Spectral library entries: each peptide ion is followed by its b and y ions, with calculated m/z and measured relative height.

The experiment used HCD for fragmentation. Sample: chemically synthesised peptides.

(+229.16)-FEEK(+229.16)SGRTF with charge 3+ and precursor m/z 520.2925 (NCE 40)
166.086 62 y1
267.134 49 y2
377.239 40 b1
462.777 19 y6^2
480.257 23 y4
496.794 83 b4^2
506.281 74 b2
527.298 45 y7^2
540.310 44 b5^2
567.289 30 y5
568.821 100 b6^2
591.819 79 y8^2
635.324 52 b3

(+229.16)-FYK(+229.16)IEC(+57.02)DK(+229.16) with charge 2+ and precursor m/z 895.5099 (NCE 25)
376.276 100 y1
377.239 8 b1
491.303 6 y2
540.302 6 b2
570.347 3 b5^2
651.333 15 y3
707.394 12 y7^2
707.876 32 b7^2
780.376 11 y4
893.460 10 y5
897.560 9 b3
1010.644 11 b4
1139.687 16 b5
1250.718 6 y6
1299.717 4 b6
1413.781 15 y7
1414.744 75 b7

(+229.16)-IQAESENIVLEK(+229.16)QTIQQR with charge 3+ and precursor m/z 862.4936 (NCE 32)
175.119 60 y1
303.178 20 y2
343.254 100 b1
431.236 33 y3
471.313 47 b2
542.350 20 b3
544.320 13 y4
565.846 67 y7^2
630.367 20 y8^2
645.368 20 y5
671.393 40 b4
686.909 27 y9^2
736.443 20 y10^2
758.425 13 b5
773.426 20 y6
850.007 27 y12^2
887.467 27 b6
907.027 27 b12^2
958.044 20 y14^2
971.057 20 b13^2
1001.510 40 b7
1021.580 13 b14^2
1022.565 20 y15^2
1058.084 20 y16^2
1078.122 13 b15^2
1114.594 20 b8
1122.113 40 y17^2
1130.684 13 y7
1206.181 20 b17^2
1259.727 13 y8
1372.811 13 y9